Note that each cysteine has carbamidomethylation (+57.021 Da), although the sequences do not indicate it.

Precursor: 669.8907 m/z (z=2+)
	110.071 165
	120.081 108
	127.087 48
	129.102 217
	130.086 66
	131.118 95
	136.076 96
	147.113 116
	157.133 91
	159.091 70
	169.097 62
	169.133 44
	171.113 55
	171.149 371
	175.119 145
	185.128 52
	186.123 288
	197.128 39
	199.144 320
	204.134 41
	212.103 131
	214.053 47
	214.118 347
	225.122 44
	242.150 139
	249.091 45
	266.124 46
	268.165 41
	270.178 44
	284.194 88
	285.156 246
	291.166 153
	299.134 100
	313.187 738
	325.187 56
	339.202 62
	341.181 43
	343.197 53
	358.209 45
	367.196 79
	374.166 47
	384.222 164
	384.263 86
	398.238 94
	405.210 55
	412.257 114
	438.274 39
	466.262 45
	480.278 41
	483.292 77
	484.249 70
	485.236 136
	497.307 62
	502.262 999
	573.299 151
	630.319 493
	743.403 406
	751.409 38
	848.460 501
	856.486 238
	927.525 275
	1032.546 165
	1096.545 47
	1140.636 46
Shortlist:
1. VVNVAIIGAPNSGK, probability 99%
Chemical formula: C59H103N17O18
Monoisotopic mass: 1337.7667 Da
Bond coverage: 12 of 13
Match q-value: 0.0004
Order not shown by the fragments: none
Identified fragments:
| m/z | ion |
|---|---|
| 129.102 | y1-H2O |
| 130.086 | y1-NH3 |
| 147.113 | y1 |
| 157.133 | internal AI-CO |
| 169.097 | internal AP |
| 171.113 | internal VA |
| 171.149 | a2 |
| 185.128 | internal AI |
| 186.123 | y2-H2O |
| 199.144 | b2 |
| 204.134 | y2 |
| 212.103 | internal PN |
| 214.118 | internal VN |
| 242.150 | internal IGA |
| 285.156 | internal NVA |
| 291.166 | y3 |
| 299.134 | internal PNS |
| 313.187 | b3 |
| 339.202 | internal IGAP |
| 384.222 | internal VNVA |
| 398.238 | internal NVAI |
| 405.210 | y4 |
| 412.257 | b4 |
| 466.262 | b5-NH3 |
| 483.292 | b5 |
| 484.249 | y5-H2O |
| 485.236 | y5-NH3 |
| 502.262 | y5 |
| 573.299 | y6 |
| 630.319 | y7 |
| 743.403 | y8 |
| 856.486 | y9 |
| 927.525 | y10 |
| 1140.636 | y12 |

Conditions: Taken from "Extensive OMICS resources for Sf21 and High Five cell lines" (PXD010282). Species in the dataset: Spodoptera frugiperda and Trichoplusia ni. Sample details: strain: Sf21; material: cells; extract: tryptic peptides, high pH reversed-phase prefractionated; method: MaxQuant Andromeda peak list, HCD FTMS. Protein digestion was performed with trypsin. Fragment m/z values are singly charged equivalents where a charge could be assigned, and as recorded otherwise.